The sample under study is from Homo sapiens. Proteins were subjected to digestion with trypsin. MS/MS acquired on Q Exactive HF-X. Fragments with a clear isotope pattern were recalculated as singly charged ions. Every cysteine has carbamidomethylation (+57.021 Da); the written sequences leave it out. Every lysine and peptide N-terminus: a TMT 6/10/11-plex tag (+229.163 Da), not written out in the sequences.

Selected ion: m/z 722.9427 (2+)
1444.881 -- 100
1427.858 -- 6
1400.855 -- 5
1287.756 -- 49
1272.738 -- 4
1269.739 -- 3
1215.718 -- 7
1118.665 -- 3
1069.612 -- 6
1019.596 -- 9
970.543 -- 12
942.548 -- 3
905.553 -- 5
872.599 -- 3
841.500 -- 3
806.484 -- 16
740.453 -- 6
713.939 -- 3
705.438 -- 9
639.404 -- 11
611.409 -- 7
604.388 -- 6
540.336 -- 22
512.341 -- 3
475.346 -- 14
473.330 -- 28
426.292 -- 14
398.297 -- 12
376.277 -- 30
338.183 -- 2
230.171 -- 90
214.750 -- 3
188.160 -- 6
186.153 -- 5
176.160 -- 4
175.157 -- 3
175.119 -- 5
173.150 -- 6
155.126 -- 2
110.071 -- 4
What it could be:
1. PVNVTTEVK (secure, 99%)
Mods: only the fixed ones
Chemical formula: C59[13C]8H115N13[15N]2O19
Theoretical neutral mass: 1443.8703 Da
Bonds covered: 8 of 8
Termini: one end was not made by the enzyme
Order not fixed by the main ion series: none
Peak annotations:
intact tag 230.171
y1 376.277
a2 398.297
b2 426.292
y2 475.346
a3 512.341
b3 540.336
y3 604.388
a4 611.409
b4 639.404
y4 705.438
p-H2O++ 713.939
b5 740.453
y5 806.484
b6 841.500
y6 905.553
a7 942.548
b7 970.543
y7 1019.596
b8 1069.612
y8 1118.665
p 1444.881